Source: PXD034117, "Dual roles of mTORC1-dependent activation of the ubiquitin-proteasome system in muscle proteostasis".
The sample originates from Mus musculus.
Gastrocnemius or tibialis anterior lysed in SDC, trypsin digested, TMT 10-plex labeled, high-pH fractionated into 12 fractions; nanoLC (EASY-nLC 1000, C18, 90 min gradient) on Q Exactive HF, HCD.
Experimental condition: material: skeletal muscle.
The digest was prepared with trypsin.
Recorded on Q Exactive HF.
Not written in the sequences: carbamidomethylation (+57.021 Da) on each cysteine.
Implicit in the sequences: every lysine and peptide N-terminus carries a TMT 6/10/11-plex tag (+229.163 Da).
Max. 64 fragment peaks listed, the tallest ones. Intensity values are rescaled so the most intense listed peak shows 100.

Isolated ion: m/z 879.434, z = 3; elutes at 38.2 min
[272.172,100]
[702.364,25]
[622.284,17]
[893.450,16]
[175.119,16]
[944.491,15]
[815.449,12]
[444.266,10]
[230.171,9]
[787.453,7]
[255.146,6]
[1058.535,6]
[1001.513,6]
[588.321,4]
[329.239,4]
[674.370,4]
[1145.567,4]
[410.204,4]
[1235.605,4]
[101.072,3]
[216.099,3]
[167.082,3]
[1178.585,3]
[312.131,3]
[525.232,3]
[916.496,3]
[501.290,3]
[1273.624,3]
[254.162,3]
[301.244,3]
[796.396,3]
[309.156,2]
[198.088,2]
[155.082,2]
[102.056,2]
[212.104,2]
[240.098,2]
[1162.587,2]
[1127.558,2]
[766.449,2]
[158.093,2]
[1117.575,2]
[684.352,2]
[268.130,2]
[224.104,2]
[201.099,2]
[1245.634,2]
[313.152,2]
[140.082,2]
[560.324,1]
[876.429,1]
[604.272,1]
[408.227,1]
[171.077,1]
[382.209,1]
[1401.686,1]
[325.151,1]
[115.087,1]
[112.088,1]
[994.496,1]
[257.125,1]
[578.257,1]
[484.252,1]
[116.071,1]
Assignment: VDGSNLEGGSQQGPSTPPNTPDPR
Estimated probability: 0.99
Modified residues: only the fixed ones | Formula: C106[13C]4H175N32[15N]O42 | Theoretical neutral mass: 2635.2677 Da | Matched intensity: 92% | Backbone bonds with an ion: 19 of 23 | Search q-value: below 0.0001 | Protein match: Myozenin-2 (Myoz2, Q9JJW5)
Peaks accounted for: {"imm(Q)": 101.072, "imm(E)": 102.056, "imm(R-NH3)": 112.088, "internal GP": 155.082, "y1-NH3": 158.093, "y1": 175.119, "internal SQ-H2O": 198.088, "internal PN": 212.104, "internal SQ": 216.099, "whole tag": 230.171, "y2-H2O": 254.162, "y2-NH3": 255.146, "internal QQ": 257.125, "y2": 272.172, "a1": 301.244, "internal PPN": 309.156, "internal PNT": 313.152, "b1": 329.239, "internal TPPN": 410.204, "b2": 444.266, "y4": 484.252, "b3": 501.290, "internal PNTPD": 525.232, "a4": 560.324, "b4": 588.321, "internal PPNTPD": 622.284, "a5": 674.370, "b5-H2O": 684.352, "b5": 702.364, "a6": 787.453, "y7": 796.396, "b6": 815.449, "y8-NH3": 876.429, "y8": 893.450, "a7": 916.496, "b7": 944.491, "y9": 994.496, "b8": 1001.513, "b9": 1058.535, "a10": 1117.575, "b10-H2O": 1127.558, "b10": 1145.567, "y11": 1178.585, "y12": 1235.605, "a11": 1245.634, "b11": 1273.624, "b12": 1401.686}